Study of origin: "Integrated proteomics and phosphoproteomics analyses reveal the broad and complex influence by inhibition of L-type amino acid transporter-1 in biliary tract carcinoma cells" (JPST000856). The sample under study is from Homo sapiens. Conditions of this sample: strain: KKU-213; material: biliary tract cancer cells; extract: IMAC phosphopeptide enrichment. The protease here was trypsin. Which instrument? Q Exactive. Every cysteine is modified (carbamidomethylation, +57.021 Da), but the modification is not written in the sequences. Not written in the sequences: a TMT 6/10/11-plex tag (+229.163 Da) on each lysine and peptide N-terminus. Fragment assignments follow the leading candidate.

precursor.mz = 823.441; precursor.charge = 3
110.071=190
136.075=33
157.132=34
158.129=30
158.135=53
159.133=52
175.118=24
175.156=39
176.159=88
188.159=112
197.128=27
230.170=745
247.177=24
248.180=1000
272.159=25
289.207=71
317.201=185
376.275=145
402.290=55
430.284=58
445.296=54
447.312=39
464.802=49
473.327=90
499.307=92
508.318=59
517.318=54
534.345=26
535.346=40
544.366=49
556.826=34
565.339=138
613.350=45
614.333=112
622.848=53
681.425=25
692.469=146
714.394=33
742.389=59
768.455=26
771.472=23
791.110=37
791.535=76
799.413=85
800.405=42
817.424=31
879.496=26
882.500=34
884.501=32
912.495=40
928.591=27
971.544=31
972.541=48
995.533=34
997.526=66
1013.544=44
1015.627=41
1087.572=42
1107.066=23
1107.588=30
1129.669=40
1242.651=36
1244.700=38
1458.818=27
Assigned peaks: 110.07 imm. H | 230.17 cleaved tag | 376.28 y1+ | 430.28 y2-NH3+ | 447.31 y2+ | 556.83 b7-NH3++ | 565.34 b7++ | 614.33 b8-NH3++ | 622.85 b8++ | 817.42 p-H2O+++ | 882.50 y6-H3PO4+ | 1013.54 y7-H3PO4+ | 1129.67 b7+ | 1244.70 b8+
Possible identities:
1) GGIM(+15.99)APKDIMTNT(+79.97)HAK (45%)
2) GGIM(+15.99)APKDIMT(+79.97)NTHAK (45%)
Localization is not certain.
Protein: Kelch-like protein 12 (KLHL12, Q53G59); Position in protein: 2-17; Taxon: Homo sapiens